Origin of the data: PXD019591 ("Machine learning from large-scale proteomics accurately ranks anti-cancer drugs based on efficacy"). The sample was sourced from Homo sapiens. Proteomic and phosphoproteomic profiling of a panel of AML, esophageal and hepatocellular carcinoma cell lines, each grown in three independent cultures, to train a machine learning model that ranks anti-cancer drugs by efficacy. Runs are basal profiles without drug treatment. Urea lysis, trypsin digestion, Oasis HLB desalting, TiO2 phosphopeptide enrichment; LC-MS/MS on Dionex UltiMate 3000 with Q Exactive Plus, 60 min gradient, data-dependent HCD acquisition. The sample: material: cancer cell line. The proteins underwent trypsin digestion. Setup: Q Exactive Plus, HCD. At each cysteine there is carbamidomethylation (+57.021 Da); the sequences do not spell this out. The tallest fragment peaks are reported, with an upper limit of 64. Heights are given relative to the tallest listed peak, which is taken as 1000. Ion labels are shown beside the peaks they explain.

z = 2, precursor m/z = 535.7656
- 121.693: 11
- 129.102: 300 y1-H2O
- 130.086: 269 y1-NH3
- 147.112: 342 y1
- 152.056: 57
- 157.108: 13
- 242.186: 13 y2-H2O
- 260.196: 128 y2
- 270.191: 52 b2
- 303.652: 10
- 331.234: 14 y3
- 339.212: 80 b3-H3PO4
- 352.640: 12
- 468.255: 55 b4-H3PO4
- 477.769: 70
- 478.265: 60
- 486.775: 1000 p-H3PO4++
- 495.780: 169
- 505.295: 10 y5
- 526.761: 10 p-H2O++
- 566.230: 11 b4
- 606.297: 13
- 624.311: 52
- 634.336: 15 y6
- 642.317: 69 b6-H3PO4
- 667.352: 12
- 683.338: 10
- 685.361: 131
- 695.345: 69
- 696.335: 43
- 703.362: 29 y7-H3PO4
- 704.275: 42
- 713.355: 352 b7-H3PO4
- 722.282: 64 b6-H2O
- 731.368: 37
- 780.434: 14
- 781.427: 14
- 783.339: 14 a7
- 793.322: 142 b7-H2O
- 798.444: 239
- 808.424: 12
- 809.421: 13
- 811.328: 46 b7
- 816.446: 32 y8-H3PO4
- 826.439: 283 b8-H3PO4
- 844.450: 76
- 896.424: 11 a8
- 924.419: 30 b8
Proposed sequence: RLS(+79.97)ESSALK - firm, 99%
Elemental formula: C41H76N13O18P | Calculated monoisotopic mass: 1069.5169 Da | Error: -0.2 ppm | Cleavages seen: 6 of 8 | Measured neutral mass: 1069.517 Da